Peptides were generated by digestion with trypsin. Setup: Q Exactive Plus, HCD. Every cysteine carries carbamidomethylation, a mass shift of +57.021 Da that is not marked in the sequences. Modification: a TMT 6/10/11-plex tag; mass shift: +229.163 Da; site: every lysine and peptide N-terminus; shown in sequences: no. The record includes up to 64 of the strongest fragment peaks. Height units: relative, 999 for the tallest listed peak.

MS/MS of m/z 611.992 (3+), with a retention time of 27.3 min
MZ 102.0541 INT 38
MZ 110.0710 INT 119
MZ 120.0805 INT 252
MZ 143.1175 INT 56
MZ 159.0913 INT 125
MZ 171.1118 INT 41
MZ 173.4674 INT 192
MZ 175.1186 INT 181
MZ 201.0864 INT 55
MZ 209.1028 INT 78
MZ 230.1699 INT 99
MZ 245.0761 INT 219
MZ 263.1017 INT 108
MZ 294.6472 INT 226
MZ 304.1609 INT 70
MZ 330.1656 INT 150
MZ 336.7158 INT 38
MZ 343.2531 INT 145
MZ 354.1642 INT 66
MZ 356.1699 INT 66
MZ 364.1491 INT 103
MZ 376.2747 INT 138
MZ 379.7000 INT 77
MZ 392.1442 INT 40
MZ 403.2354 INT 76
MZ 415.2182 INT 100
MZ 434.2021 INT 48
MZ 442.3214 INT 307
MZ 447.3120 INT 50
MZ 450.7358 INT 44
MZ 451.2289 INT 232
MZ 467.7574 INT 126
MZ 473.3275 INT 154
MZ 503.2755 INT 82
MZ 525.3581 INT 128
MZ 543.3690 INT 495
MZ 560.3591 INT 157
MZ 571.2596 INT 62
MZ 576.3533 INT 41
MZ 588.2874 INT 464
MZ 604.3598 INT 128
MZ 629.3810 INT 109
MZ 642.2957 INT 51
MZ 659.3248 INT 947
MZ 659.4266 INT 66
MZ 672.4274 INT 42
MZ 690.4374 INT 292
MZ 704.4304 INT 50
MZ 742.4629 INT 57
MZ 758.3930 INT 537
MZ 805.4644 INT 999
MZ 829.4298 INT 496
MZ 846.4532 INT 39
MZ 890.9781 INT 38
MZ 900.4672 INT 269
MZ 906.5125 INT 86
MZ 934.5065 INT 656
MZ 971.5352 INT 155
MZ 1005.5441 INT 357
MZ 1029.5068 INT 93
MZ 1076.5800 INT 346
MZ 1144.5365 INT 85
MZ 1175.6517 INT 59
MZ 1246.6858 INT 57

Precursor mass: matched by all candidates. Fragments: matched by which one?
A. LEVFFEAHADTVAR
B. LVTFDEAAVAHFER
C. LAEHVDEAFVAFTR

Option B. Tally of matched b and y ions: 2 for A, 25 for B and 2 for C.

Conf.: 0.99
Explained peaks:
imm(E) 102.0541
imm(H) 110.0710
imm(F) 120.0805
int. AV-CO 143.1175
int. AV 171.1118
y1 175.1186
int. EA 201.0864
int. AH 209.1028
cleaved tag 230.1699
int. DE 245.0761
int. FD 263.1017
y4++ 294.6472
y2 304.1609
y5++ 330.1656
b1 343.2531
int. AHF 356.1699
int. TFD 364.1491
y6++ 379.7000
int. FDE 392.1442
y7++ 415.2182
y3-NH3 434.2021
b2 442.3214
y8++ 450.7358
y3 451.2289
b3-H2O 525.3581
b3 543.3690
y4-NH3 571.2596
y4 588.2874
y5-NH3 642.2957
y5 659.3248
b4-H2O 672.4274
b4 690.4374
y6 758.3930
b5 805.4644
y7 829.4298
y8 900.4672
a6 906.5125
b6 934.5065
b7 1005.5441
y9 1029.5068
b8 1076.5800
y10 1144.5365
b9 1175.6517
b10 1246.6858